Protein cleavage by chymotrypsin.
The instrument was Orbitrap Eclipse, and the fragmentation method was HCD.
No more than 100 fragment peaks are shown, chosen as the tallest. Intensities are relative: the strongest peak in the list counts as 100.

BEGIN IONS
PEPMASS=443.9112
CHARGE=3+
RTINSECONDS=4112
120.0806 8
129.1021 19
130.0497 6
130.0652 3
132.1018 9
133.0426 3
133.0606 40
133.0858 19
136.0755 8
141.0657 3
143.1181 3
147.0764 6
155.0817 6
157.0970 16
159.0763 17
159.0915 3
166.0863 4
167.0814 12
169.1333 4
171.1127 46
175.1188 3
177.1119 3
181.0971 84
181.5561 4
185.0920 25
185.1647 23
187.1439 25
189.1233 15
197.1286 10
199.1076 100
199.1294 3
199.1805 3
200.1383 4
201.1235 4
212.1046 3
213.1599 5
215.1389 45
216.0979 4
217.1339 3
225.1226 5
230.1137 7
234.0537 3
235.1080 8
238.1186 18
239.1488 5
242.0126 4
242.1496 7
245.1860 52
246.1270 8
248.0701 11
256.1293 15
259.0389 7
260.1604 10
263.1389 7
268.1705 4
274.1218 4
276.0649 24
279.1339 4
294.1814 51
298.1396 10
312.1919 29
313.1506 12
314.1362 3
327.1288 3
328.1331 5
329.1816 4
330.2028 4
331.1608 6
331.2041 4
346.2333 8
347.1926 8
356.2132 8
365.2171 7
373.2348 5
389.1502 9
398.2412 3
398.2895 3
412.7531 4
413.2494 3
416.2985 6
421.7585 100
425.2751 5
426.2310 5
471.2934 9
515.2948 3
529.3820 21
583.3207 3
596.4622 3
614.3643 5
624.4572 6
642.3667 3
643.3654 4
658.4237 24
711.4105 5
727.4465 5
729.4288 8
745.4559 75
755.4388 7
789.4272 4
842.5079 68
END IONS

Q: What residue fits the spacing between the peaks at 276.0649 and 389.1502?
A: Gap 113.0853: leucine or isoleucine (L/I), residue mass 113.0841.

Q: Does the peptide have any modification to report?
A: Yes, the peptide bears carbamidomethylation on C2.

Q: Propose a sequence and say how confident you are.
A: DC(cam)LVPSEIRKL (firm)

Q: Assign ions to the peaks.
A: 132.1018 (y1) | 133.0426 (imm(C(cam))) | 200.1383 (y3-NH3++) | 248.0701 (a2) | 276.0649 (b2) | 314.1362 (internal PSE) | 373.2348 (y6++) | 389.1502 (b3) | 398.2895 (y3-H2O) | 412.7531 (y7-H2O++) | 413.2494 (y7-NH3++) | 416.2985 (y3) | 421.7585 (y7++) | 471.2934 (y8++) | 529.3820 (y4) | 583.3207 (internal PSEIR) | 658.4237 (y5) | 711.4105 (internal PSEIRK) | 727.4465 (y6-H2O) | 745.4559 (y6) | 842.5079 (y7)

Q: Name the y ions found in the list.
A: y1, y3, y4, y5, y6, y7 and y8.

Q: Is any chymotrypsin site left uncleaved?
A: The count is 1, after L3.

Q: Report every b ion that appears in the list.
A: b2 and b3.

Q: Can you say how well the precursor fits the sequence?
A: Compared with the calculated m/z (443.9114), the error amounts to -0.3 ppm.